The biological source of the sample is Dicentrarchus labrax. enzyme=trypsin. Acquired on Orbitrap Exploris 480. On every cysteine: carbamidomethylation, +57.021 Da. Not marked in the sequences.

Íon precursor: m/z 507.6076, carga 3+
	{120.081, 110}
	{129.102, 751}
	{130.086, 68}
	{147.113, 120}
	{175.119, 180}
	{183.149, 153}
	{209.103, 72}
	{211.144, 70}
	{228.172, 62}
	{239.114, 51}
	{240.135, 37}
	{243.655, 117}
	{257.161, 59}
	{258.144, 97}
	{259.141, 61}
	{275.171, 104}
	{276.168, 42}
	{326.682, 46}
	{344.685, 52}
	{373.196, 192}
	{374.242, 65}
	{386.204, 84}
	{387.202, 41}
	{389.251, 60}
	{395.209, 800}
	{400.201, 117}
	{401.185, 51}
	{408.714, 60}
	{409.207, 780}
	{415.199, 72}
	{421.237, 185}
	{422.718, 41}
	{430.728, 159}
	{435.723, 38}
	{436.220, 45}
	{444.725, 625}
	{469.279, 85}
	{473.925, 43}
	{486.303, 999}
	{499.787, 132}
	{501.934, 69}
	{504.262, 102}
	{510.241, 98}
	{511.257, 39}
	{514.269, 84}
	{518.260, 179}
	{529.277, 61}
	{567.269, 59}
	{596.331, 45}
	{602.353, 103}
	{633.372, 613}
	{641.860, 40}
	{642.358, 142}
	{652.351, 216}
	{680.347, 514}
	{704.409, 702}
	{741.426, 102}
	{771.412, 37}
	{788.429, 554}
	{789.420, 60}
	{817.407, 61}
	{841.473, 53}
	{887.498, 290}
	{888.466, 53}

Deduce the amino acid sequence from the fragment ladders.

In neutral form, the 3+ precursor at m/z 507.6076 has a mass of 1519.801 Da.

y series, C-terminal residue first, counted from water plus a proton (19.018):
y1 175.119: +156.101 = R
y2 276.168: +101.049 = T
y3 389.251: +113.083 = L/I
y4 486.303: +97.052 = P
y5 633.372: +147.069 = F
y6 704.409: +71.037 = A
y7 841.473: +137.064 = H
Last y ion to MH+: 679.34 = residues not identified by this step

b ions read from the N-terminal end; the starting point is a proton (1.007):
b2 239.114: +238.107 = a mass that would fit H + T
b4 510.241: +271.127 = a mass that would fit D + R
b5 567.269: +57.028 = G
b6 680.347: +113.078 = L/I
b7 817.407: +137.060 = H

That gives (238.107 Da)(271.127 Da)GLHAFPLTR; these steps do not settle the rest. L = Leu or Ile.

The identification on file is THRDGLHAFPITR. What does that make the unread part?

The gap of 238.107 is TH, calculated 238.107.
The gap of 271.127 is RD, calculated 271.128.
Total: 1519.801 Da calculated, 1519.801 Da from the precursor.

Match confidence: high, 99%
Peak labels: 120.081: imm F | 175.119: y1 | 183.149: int(PI-CO) | 209.103: int(HA) | 211.144: int(PI) | 239.114: b2 | 243.655: y4^2 | 259.141: y2-NH3 | 276.168: y2 | 389.251: y3 | 400.201: b7-H2O^2 | 409.207: b7^2 | 421.237: y7^2 | 435.723: b8-H2O^2 | 444.725: b8^2 | 469.279: y4-NH3 | 473.925: y12^3 | 486.303: y4 | 501.934: precursor-NH3^3 | 510.241: b4 | 518.260: b9^2 | 567.269: b5 | 633.372: y5 | 641.860: y11^2 | 652.351: a6 | 680.347: b6 | 704.409: y6 | 817.407: b7 | 841.473: y7